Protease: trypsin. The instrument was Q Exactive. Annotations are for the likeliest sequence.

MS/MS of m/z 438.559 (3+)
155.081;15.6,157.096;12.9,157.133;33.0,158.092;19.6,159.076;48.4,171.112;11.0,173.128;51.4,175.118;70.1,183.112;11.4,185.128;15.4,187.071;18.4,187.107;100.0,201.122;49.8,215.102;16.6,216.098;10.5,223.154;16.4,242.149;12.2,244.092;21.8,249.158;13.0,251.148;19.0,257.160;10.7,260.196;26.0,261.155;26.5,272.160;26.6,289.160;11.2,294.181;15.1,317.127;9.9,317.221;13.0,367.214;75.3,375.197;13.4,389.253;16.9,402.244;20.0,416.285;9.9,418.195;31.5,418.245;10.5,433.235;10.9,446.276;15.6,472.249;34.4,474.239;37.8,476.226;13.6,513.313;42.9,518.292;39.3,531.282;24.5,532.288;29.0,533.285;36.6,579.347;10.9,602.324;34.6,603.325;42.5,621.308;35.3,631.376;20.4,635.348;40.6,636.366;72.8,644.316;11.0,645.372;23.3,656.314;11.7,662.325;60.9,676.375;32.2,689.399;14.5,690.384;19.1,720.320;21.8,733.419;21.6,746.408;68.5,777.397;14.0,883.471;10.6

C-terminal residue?
Arginine, written R.

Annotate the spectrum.
175.12 y1 +R
418.25 y4 +TAA
645.37 y6 +NI
746.41 y7 +T
883.47 y8 +H
185.13 b2 +LA
158.09 y1-NH3
513.31 y5-H2O
257.16 y5-H2O++
433.24 y8-H2O++
157.13 a2
272.16 a3

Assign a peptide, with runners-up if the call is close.
LADMHTNITAAR
How sure: very strong
Other candidates: none in contention

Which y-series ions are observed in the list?
y1, y4, y6, y7 and y8.

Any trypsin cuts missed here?
No, none.

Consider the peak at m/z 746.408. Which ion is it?
m/z 746.408 is y7: the last 7 residues (TNITAAR), charge 1+.